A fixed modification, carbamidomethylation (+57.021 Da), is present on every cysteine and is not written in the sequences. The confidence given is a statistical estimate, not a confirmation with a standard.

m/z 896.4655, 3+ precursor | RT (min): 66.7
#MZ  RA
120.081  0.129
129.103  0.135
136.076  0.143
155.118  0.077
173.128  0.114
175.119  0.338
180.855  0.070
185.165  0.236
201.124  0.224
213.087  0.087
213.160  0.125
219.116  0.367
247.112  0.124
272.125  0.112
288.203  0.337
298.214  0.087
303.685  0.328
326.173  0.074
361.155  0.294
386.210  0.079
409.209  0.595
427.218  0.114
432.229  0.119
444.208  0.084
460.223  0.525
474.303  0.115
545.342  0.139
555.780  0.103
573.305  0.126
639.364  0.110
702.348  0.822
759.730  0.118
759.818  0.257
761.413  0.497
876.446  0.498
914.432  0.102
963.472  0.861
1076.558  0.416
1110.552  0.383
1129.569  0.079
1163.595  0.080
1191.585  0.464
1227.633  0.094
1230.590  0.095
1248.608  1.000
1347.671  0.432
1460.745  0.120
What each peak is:
y12: 1248.608
y9: 963.472
b6: 702.348
b4: 460.223
y8: 876.446
y7: 761.413
y11: 1191.585
y13: 1347.671
y10: 1076.558
b10-H2O: 1110.552
a2: 219.116
y1: 175.119
y2: 288.203
b3: 361.155
int VL-CO: 185.165
int TV: 201.124
y5: 545.342
b5: 573.305
int VL: 213.160
b2: 247.112
y14: 1460.745
a4: 432.229
y4: 474.303
int TV-CO: 173.128
int PDIT: 427.218
int VGD: 272.125
b8: 914.432
y12-H2O: 1230.590
b11: 1227.633
int PD: 213.087
int PDI: 326.173
Proposed peptide: M(ox)VNVLEPDITVIVGDLSDSEASVLR (almost certain, 99%)
PTMs: oxidation on M1; Molecular formula: C115H195N29O42S; Monoisotopic mass: 2686.3735 Da; Matched intensity: 79%; Backbone bonds with an ion: 18 of 24; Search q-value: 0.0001; Taxon: Homo sapiens; Measured neutral mass: 2686.375 Da

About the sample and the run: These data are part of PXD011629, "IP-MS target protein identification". Conditions of this sample: material: SDS-PAGE gel band of immunoprecipitate; treatment: immunoprecipitation with monoclonal antibody; extract: antibody pull-down, in-gel digest. Cleavage enzyme: trypsin. Dissociation method: HCD.